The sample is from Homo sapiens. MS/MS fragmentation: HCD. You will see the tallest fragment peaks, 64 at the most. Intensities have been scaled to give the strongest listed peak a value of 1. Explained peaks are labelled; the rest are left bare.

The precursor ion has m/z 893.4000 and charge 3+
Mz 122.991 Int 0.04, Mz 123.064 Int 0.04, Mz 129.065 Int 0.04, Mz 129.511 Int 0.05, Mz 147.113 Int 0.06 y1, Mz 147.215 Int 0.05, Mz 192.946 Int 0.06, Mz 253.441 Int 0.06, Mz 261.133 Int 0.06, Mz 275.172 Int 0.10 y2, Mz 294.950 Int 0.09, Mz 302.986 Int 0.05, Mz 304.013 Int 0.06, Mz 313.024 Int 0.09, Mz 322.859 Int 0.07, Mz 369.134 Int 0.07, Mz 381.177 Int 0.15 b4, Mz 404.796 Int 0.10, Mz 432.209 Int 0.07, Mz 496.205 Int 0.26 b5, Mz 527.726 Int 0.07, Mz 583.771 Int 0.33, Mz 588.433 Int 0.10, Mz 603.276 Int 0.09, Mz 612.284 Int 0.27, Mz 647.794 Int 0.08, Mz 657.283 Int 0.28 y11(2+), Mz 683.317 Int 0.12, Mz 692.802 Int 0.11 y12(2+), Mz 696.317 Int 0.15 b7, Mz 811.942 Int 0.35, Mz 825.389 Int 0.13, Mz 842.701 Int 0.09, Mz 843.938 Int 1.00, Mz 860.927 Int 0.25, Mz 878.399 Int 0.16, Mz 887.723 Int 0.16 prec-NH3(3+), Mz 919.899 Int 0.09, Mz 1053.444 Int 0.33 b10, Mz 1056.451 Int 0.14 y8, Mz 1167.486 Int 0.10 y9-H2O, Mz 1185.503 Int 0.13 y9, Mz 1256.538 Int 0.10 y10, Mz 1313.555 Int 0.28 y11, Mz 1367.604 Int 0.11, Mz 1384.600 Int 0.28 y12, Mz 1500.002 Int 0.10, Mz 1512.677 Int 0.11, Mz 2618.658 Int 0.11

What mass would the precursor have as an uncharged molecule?
Applying (m/z − 1.00728) × 3 yields 2677.178 Da.

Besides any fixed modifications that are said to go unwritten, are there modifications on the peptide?
None.

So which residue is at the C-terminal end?
Lysine (K).

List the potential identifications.
PGPEDTVQDNLGAAGAEEEQEEHQK [99%]